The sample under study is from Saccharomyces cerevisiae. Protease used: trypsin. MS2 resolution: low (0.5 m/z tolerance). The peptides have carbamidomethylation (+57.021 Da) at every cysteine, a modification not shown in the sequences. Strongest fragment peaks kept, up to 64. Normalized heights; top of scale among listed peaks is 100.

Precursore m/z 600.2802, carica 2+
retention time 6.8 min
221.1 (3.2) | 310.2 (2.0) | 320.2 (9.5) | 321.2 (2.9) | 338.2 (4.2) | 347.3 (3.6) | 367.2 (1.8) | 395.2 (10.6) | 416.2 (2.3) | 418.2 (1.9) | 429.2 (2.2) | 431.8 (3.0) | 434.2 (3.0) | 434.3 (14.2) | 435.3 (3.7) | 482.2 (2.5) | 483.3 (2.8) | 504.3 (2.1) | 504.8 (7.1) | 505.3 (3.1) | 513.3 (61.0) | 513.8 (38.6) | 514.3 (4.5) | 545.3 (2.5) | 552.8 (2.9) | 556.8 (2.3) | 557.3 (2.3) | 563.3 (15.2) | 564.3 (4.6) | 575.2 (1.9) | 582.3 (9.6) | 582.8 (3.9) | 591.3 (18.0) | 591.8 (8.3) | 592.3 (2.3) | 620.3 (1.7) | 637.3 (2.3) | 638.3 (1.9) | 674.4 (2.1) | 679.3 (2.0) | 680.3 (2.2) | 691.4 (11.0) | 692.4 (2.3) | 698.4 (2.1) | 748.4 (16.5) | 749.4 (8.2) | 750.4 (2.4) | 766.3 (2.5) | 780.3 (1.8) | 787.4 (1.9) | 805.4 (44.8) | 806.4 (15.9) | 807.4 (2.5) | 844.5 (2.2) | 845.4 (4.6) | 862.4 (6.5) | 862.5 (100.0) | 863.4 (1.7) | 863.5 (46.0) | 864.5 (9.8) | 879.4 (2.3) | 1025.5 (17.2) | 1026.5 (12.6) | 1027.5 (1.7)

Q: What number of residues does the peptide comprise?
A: It has 12 residues.

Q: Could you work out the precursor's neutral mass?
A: The calculation (m/z − 1.00728) × 2 returns 1198.546 Da.

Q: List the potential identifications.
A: SSYGGGQESTVK
Confidence: 99%
Other candidates: nothing close

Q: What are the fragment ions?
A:
862.5 → y9
513.3 → y10²⁺
805.4 → y8
591.3 → precursor-H2O²⁺
1025.5 → y10
748.4 → y7
806.4 → y8 isotope
563.3 → y5
434.3 → y4
1026.5 → y10 isotope
691.4 → y6
395.2 → b4
320.2 → b3-H2O
749.4 → y7 isotope
564.3 → y5 isotope
845.4 → y9-NH3
338.2 → b3
435.3 → y4 isotope
347.3 → y3
431.8 → y9²⁺
766.3 → b8
545.3 → y5-H2O
637.3 → b7
416.2 → y4-H2O
556.8 → y11²⁺
692.4 → y6 isotope
844.5 → y9-H2O
674.4 → y6-NH3
310.2 → a3
787.4 → y8-H2O
620.3 → b7-NH3
863.4 → y9 isotope